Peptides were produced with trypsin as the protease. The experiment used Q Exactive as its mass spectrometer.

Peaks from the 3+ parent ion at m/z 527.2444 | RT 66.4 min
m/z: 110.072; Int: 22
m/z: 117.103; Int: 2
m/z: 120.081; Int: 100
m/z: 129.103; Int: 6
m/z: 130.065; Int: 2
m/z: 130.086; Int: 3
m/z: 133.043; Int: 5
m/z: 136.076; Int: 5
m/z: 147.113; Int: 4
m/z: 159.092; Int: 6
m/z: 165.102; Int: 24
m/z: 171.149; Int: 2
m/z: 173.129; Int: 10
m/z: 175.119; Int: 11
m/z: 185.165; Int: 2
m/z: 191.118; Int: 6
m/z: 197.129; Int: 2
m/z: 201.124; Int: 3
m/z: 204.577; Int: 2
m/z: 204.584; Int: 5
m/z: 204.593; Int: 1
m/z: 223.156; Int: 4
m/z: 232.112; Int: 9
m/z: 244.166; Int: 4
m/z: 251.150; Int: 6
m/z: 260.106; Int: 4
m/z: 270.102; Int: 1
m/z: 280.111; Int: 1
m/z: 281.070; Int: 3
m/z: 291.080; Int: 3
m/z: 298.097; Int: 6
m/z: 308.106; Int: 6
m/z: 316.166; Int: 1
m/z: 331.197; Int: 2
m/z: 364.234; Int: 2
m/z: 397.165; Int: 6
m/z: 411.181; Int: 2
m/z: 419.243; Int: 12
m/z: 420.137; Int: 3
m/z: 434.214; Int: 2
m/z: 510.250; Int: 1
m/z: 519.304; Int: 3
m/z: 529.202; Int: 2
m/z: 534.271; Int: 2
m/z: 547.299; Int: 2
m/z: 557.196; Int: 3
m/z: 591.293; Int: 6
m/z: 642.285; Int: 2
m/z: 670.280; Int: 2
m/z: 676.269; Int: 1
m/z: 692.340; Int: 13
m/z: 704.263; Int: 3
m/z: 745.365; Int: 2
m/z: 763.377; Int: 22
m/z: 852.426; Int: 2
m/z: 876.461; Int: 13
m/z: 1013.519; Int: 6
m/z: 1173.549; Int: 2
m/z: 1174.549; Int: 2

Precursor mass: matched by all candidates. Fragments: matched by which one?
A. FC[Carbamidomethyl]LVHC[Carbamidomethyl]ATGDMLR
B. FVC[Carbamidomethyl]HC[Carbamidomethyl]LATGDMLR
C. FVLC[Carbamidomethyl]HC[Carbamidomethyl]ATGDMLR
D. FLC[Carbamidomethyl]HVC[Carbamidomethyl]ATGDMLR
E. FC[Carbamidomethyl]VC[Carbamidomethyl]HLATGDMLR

FC[Carbamidomethyl]VC[Carbamidomethyl]HLATGDMLR, labeled E. Ion types: b and y; matched: 7 for A, 9 for B, 6 for C, 6 for D and 11 for E.

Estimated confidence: very high, 99%
Peak identities:
y1 175.12
y3 419.24
y4 534.27
y5 591.29
y6 692.34
y7 763.38
y8 876.46
y9 1013.52
y10 1173.55
b2 308.11
b5 704.26
y7-H2O 745.37
a2 280.11
a5 676.27
int. HL-CO 223.16
int. C[Carbamidomethyl]V-CO 232.11
int. HL 251.15
int. C[Carbamidomethyl]V 260.11
int. C[Carbamidomethyl]H-CO 270.10
int. C[Carbamidomethyl]H 298.10
int. VC[Carbamidomethyl]H 397.17
int. C[Carbamidomethyl]HL 411.18
int. C[Carbamidomethyl]VC[Carbamidomethyl] 420.14
int. VC[Carbamidomethyl]HL 510.25
int. C[Carbamidomethyl]VC[Carbamidomethyl]H 557.20
H immonium 110.07
F immonium 120.08
C(cam) immonium 133.04
y10 M+1 1174.55